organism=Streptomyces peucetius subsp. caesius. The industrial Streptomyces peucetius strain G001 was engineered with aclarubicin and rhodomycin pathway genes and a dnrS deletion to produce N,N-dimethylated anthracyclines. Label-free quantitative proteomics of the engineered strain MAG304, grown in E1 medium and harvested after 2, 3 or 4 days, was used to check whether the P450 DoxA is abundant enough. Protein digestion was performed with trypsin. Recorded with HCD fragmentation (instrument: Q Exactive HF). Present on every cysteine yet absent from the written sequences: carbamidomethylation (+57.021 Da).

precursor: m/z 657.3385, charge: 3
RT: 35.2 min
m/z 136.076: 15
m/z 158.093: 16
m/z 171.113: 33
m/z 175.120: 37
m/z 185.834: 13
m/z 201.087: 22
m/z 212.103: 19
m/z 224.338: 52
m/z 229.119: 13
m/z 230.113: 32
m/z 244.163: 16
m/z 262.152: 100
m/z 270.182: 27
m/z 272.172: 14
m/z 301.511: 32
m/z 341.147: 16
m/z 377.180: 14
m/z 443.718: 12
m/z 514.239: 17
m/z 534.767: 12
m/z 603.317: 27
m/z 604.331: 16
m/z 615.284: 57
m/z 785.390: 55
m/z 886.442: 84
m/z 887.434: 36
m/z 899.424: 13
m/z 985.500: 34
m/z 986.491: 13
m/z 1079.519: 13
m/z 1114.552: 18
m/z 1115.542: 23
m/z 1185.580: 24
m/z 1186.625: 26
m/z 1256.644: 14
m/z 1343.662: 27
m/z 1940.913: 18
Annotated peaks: 175.120 y1 | 262.152 y2 | 377.180 y3 | 514.239 y4 | 615.284 y5 | 785.390 y7 | 886.442 y8 | 1114.552 y10 | 1185.580 y11 | 1343.662 y13 | 171.113 b2 | 270.182 b3 | 985.500 b10 | 158.093 y1-NH3 | 201.087 internal AE | 212.103 internal QT-H2O | 229.119 internal EV | 230.113 internal QT
Candidates:
1) LGVQTQSAAEVTGITHDSR 99%
Modified residues: none
Formula: C81H136N26O31
Precursor error: +3.6 ppm
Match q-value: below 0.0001